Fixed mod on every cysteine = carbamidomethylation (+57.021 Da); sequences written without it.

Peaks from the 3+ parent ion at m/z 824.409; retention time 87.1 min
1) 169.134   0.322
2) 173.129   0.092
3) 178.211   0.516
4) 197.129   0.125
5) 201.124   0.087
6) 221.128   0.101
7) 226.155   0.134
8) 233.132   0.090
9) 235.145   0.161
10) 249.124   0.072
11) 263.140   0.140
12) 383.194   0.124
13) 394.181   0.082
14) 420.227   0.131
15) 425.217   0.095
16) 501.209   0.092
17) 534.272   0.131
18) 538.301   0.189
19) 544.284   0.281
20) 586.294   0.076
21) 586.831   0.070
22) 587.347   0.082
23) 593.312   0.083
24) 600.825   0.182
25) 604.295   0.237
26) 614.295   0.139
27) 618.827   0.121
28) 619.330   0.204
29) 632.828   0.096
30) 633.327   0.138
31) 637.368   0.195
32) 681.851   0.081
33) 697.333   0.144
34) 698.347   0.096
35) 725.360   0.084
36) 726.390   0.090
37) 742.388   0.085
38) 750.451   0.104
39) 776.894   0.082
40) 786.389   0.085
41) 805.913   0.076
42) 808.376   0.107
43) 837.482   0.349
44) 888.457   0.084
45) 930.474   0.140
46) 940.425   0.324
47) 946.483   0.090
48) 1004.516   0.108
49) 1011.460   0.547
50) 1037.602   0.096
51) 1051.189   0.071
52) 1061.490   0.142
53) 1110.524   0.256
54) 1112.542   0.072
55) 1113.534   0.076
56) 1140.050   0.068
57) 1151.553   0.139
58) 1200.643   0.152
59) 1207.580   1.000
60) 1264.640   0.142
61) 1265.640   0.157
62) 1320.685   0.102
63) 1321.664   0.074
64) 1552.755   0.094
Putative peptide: FTDHLKYVM(+15.99)LPVADQYNCIK (0.99)
Formula: C112H171N27O32S2; Calculated mass: 2470.2025 Da; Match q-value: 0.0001; Neutral mass: 2470.205 Da; Order not fixed by the main ion series: F1-T2, D3-H4, Y7-V8, D14-Q15, C18-K20
Ion assignments: 169.134 internal PV-CO, 197.129 internal PV, 221.128 a2, 235.145 internal YV-CO, 249.124 b2, 263.140 internal YV, 383.194 internal PVAD, 420.227 y3, 501.209 b4, 534.272 y4, 604.295 y10^2, 614.295 b5, 632.828 b10^2, 633.327 b10^2 13C, 697.333 y5, 725.360 b6-NH3, 742.388 b6, 808.376 y6-NH3, 940.425 y7, 1004.516 b8, 1011.460 y8, 1110.524 y9, 1151.553 b9, 1200.643 b10-CH4SO, 1207.580 y10, 1264.640 b10, 1265.640 b10 13C, 1320.685 y11

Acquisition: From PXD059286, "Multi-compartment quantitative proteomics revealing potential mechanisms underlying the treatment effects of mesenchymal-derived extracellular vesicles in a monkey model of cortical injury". The sample comes from Macaca mulatta. Sample details: material: depleted plasma; health: cortical injury of primary motor cortex; time: 14 days after injury (before second infusion). enzyme=trypsin. Fragmentation: HCD; instrument: Orbitrap Fusion Lumos.